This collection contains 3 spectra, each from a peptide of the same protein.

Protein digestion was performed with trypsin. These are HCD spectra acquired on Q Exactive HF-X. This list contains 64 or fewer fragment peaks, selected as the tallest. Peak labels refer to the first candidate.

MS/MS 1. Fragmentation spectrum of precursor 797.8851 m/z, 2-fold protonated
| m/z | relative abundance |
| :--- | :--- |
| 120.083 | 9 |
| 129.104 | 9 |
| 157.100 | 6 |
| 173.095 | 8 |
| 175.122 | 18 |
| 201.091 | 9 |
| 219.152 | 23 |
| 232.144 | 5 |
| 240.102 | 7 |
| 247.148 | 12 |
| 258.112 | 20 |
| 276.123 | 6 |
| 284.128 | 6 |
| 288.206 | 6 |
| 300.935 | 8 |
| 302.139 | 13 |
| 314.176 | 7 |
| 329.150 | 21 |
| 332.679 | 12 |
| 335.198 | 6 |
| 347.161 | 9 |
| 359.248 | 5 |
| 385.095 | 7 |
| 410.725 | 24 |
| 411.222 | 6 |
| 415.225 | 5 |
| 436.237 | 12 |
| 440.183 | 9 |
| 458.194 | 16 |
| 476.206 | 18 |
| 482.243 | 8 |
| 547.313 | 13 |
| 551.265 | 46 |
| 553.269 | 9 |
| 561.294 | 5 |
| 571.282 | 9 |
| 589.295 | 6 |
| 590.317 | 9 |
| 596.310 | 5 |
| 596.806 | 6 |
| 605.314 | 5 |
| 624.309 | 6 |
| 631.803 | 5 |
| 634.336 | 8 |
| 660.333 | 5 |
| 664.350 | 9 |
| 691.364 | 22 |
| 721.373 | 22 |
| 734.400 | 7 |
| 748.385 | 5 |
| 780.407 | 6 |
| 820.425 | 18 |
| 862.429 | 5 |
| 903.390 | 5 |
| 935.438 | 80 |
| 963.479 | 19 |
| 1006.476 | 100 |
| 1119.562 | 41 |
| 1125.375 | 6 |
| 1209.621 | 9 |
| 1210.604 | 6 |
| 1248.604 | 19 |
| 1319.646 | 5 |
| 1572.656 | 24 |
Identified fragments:
y1+	175.12
y2+	288.21
y3+	359.25
y5+	590.32
y6+	691.36
y8+	935.44
y9+	1006.48
y10+	1119.56
y11+	1248.60
y12+	1319.65
b3+	276.12
b4+	347.16
b5+	476.21
b6+	589.30
b7+	660.33
b3-H2O+	258.11
b4-H2O+	329.15
b5-H2O+	458.19
b6-H2O+	571.28
a6+	561.29
internal-TA	173.10
internal-AE	201.09
internal-TAE-H2O	284.13
internal-TAE	302.14
internal-AEL	314.18
internal-TAEL	415.23
Candidates:
1. SSTAELAN[Deamidated]ETC[Carbamidomethyl]AAIR	0.95

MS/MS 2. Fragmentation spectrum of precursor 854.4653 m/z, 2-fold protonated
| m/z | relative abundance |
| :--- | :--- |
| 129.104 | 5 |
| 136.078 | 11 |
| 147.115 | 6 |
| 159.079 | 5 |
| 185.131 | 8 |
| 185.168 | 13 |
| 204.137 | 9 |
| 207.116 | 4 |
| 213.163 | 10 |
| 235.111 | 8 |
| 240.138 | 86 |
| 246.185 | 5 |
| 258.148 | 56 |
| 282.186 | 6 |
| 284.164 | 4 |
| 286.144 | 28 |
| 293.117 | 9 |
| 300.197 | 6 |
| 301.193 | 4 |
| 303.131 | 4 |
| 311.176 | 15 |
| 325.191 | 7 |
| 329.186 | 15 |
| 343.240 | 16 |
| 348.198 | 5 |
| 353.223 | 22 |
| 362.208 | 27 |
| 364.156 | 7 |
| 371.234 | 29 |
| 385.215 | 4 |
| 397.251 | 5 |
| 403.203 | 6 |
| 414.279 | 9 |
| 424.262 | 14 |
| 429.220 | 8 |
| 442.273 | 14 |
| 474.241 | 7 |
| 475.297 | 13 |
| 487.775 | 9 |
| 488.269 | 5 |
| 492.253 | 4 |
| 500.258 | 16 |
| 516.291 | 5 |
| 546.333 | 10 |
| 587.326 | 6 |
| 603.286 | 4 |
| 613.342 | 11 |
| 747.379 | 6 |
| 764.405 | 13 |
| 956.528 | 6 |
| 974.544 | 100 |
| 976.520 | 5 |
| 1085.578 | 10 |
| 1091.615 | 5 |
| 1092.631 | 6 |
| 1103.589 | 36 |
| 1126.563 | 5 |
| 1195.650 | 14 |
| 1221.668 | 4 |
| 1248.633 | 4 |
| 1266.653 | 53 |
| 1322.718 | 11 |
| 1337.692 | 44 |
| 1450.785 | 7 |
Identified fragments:
y1+	147.12
y2+	204.14
y4+	362.21
y5+	475.30
y6+	546.33
y7+	764.41
y9+	974.54
y9++	487.78
y10+	1103.59
y11+	1266.65
y12+	1337.69
y13+	1450.79
b2+	159.08
b3+	258.15
b4+	371.23
b5+	442.27
y1-H2O+	129.10
y7-NH3+	747.38
y9-H2O+	956.53
y10-H2O+	1085.58
y11-H2O+	1248.63
b3-H2O+	240.14
b4-H2O+	353.22
b5-H2O+	424.26
b6-H2O+	587.33
a4+	343.24
a5+	414.28
internal-IA	185.13
internal-VI-CO	185.17
internal-AY-CO	207.12
internal-VI	213.16
internal-AY	235.11
internal-SVI-H2O	282.19
internal-YE	293.12
internal-SVI	300.20
internal-IGTG	329.19
internal-IAY	348.20
internal-AYE	364.16
internal-IW[Dioxidation]A	403.20
internal-PIW[Dioxidation]	429.22
internal-PIW[Dioxidation]A	500.26
internal-IW[Dioxidation]AI	516.29
internal-PIW[Dioxidation]AI	613.34
immonium Y	136.08
Candidates:
1. ASVIAYEPIW[Dioxidation]AIGTGK	0.90

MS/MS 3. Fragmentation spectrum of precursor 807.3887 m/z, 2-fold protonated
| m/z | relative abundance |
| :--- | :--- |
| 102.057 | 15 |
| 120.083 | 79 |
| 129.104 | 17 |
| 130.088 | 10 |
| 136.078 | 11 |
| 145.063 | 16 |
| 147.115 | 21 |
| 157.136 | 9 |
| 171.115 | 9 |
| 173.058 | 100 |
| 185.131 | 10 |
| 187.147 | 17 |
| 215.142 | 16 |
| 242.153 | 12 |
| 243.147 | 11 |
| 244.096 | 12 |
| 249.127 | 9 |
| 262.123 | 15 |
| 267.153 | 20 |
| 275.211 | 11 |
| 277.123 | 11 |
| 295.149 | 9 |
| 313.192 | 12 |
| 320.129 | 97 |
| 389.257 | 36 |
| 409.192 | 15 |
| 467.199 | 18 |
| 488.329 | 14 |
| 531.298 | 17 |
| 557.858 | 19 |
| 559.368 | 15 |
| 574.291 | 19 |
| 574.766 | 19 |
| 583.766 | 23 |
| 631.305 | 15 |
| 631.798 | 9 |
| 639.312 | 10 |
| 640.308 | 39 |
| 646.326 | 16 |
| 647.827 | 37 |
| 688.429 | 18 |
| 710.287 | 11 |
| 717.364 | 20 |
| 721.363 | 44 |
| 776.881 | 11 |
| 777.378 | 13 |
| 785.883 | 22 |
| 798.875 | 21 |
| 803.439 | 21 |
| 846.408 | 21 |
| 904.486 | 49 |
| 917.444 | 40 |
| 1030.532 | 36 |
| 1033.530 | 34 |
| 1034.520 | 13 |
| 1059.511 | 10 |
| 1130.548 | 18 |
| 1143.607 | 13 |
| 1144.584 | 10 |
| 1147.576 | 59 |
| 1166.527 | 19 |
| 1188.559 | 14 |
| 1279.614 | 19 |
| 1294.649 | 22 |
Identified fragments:
y1+	147.12
y2+	275.21
y3+	389.26
y4+	488.33
y5+	559.37
y7+	803.44
y8+	904.49
y9+	1033.53
y10+	1147.58
y10++	574.29
y11+	1294.65
y11++	647.83
y12++	721.36
b1+	173.06
b2+	320.13
b3+	467.20
b5+	710.29
y1-H2O+	129.10
y1-NH3+	130.09
y10-NH3+	1130.55
y11-NH3++	639.31
a1+	145.06
p-NH3++	798.88
internal-AV	171.12
internal-NK	243.15
internal-NE	244.10
internal-FN	262.12
internal-FF-CO	267.15
internal-FF	295.15
internal-FFN	409.19
immonium E	102.06
immonium F	120.08
Candidates:
1. [Carbamyl]-EFFNETDEAVNKK	0.90

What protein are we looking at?
Triosephosphate isomerase (tpiA, A0A1D2K0X9, Brochothrix thermosphacta).

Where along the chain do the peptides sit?
EFFNETDEAVNKK (100-112), ASVIAYEPIWAIGTGK (161-176), SSTAELANETCAAIR (177-191).

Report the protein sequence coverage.
18%, that is 44 of 251 residues.